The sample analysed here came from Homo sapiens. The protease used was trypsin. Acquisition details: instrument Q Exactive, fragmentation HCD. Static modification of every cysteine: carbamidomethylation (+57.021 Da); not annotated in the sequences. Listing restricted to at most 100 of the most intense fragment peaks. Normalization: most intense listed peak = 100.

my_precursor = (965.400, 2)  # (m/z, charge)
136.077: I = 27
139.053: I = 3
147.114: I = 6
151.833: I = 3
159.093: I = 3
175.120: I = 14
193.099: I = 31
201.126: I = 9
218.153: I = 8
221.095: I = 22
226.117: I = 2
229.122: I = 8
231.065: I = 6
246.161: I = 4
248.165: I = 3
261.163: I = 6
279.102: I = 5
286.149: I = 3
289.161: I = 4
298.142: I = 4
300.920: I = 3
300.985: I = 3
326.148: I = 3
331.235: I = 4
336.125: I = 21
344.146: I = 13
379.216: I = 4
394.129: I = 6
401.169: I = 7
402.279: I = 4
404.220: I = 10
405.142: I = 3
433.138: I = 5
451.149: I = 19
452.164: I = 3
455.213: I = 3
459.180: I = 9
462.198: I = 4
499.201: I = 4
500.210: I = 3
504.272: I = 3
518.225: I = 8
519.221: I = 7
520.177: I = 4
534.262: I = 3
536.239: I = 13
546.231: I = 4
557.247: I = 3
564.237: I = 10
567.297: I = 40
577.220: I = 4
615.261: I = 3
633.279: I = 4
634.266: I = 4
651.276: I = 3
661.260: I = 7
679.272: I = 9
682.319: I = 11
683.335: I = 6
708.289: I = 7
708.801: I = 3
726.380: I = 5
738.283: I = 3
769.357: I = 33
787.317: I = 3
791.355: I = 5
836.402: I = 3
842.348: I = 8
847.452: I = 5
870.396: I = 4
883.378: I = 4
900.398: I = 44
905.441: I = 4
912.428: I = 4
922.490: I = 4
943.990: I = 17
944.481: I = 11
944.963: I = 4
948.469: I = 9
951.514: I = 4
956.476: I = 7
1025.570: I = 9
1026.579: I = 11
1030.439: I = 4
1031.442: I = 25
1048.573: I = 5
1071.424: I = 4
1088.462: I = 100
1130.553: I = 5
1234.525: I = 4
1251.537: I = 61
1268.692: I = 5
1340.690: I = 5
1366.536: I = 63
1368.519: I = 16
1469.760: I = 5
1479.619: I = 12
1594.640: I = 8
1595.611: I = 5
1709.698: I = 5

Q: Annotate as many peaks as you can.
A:
y1: 175.12
y2: 246.16
y4: 404.22
y5: 567.30
y6: 682.32
y7: 769.36
y8: 900.40
y9: 1031.44
y10: 1088.46
y11: 1251.54
y12: 1366.54
y13: 1479.62
y14: 1594.64
y15: 1709.70
b2: 221.10
b3: 336.13
b4: 451.15
b5: 564.24
b6: 679.27
y8-NH3: 883.38
y10-NH3: 1071.42
b4-H2O: 433.14
b5-H2O: 546.23
b6-H2O: 661.26
a2: 193.10
a5: 536.24
DL-CO internal: 201.13
DL internal: 229.12
DD internal: 231.07
YD internal: 279.10
YDD internal: 394.13
DDLD internal: 459.18
Imm-Y: 136.08

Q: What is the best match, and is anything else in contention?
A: GYDDLDYGMMSDYGTAR
ID confidence: 0.99

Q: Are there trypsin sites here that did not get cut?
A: No missed cleavages.